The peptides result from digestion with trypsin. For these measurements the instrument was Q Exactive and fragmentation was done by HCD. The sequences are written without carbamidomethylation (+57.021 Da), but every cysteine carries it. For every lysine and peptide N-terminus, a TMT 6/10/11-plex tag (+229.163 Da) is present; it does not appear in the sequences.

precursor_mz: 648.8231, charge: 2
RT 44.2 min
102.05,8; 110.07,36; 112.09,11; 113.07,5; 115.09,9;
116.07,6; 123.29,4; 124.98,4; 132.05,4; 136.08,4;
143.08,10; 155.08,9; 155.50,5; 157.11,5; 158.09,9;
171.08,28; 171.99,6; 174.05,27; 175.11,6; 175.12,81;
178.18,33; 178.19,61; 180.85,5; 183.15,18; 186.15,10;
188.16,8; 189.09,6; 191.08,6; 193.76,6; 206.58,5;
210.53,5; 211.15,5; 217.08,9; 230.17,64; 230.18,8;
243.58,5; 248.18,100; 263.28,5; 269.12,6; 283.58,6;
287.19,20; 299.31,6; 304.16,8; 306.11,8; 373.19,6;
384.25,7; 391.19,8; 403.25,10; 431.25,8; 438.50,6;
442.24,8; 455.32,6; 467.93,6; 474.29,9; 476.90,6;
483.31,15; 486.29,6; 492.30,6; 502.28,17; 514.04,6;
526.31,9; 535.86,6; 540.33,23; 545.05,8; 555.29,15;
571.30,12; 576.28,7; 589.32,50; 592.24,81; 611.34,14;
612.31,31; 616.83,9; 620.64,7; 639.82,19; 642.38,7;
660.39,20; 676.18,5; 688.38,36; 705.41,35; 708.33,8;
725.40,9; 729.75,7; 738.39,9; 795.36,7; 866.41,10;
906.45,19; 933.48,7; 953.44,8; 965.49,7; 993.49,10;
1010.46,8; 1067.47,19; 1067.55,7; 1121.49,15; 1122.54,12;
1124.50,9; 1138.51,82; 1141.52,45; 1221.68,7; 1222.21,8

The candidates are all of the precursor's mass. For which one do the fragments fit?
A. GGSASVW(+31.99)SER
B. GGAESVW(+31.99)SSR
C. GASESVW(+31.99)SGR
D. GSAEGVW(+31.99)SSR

Answer: A, GGSASVW(+31.99)SER.

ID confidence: 0.90
Assigned peaks: 102.05 imm E; 112.09 imm R-NH3; 157.11 y1-H2O; 158.09 y1-NH3; 175.12 y1; 230.17 tag ion; 287.19 b1; 304.16 y2; 373.19 y3-H2O; 391.19 y3; 403.25 a3; 431.25 b3; 474.29 a4; 502.28 b4; 571.30 b5-H2O; 589.32 b5; 592.24 y4-NH3; 639.82 parent-H2O 2+; 660.39 a6; 688.38 b6; 708.33 y5; 795.36 y6; 866.41 y7; 906.45 b7; 953.44 y8; 965.49 a8; 993.49 b8; 1010.46 y9; 1122.54 b9